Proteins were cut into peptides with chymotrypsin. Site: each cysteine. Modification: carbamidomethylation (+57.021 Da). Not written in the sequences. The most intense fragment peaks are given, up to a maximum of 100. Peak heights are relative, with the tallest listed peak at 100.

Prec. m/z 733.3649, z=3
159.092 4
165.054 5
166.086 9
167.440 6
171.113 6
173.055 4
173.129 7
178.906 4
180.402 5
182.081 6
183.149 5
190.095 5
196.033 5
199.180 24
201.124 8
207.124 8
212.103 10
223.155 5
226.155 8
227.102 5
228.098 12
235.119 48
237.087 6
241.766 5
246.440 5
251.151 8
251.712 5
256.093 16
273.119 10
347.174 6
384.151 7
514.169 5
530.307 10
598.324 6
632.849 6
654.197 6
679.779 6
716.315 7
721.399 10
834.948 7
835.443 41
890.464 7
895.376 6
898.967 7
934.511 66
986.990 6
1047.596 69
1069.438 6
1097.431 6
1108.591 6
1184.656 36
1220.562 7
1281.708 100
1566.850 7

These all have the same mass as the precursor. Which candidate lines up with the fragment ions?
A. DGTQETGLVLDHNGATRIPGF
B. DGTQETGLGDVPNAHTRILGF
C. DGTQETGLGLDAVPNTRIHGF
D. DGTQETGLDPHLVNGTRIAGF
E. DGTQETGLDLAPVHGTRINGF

D; DGTQETGLDPHLVNGTRIAGF.

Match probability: 99%
Assigned peaks:
166.086 y1
171.113 GL internal
173.055 b2
207.124 PH-CO internal
223.155 HL-CO internal
235.119 PH internal
251.151 HL internal
256.093 b3-H2O
273.119 NGT internal
384.151 b4-H2O
632.849 y12-NH3++
721.399 y7
835.443 y8
898.967 y17++
934.511 y9
1047.596 y10
1184.656 y11
1281.708 y12
1566.850 y15